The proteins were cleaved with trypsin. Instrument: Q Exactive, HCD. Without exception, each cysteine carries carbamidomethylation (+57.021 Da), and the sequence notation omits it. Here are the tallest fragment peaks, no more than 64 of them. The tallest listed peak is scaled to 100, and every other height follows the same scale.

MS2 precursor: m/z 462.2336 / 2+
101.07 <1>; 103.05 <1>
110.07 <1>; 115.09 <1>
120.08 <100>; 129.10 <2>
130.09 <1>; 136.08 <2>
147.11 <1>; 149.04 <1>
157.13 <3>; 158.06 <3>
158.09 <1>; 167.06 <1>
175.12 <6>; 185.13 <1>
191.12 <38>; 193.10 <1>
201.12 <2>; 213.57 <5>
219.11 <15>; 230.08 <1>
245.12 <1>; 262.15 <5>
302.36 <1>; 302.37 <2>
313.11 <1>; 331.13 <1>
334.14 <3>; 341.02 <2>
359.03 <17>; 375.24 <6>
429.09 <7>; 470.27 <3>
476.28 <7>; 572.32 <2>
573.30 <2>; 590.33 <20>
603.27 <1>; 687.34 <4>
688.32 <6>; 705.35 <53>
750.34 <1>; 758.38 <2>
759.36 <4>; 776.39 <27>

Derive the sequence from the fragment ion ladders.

The neutral mass calculated from the precursor m/z 462.2336 and charge 2+ is 922.453 Da.

In the y series, reading runs from the C-terminus and begins at water plus a proton (19.018):
y1 175.12: +156.10 = R
y2 262.15: +87.03 = S
y3 375.24: +113.09 = L/I
y4 476.28: +101.04 = T
y5 590.33: +114.05 = N
y6 705.35: +115.02 = D
y7 776.39: +71.04 = A
Final y -> MH+: 147.07 = F

b series, reading in from the N-terminus, initial value a proton (1.007):
b2 219.11: +218.10 = a gap (could be A + F, in either order)
b3 334.14: +115.03 = D

Peptide: FADNTLSR | calculated mass: 922.451 Da. The mass differences alone cannot distinguish L from I.

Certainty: 99%
Fragment annotation: [(175.12, "y1 +R"), (262.15, "y2 +S"), (375.24, "y3 +L"), (476.28, "y4 +T"), (590.33, "y5 +N"), (705.35, "y6 +D"), (776.39, "y7 +A"), (219.11, "b2 +FA"), (334.14, "b3 +D"), (158.09, "y1-NH3"), (245.12, "y2-NH3"), (572.32, "y5-H2O"), (573.30, "y5-NH3"), (687.34, "y6-H2O"), (688.32, "y6-NH3"), (758.38, "y7-H2O"), (759.36, "y7-NH3"), (191.12, "a2"), (201.12, "int. LS"), (230.08, "int. DN"), (313.11, "int. DNT-H2O"), (331.13, "int. DNT"), (120.08, "imm F")]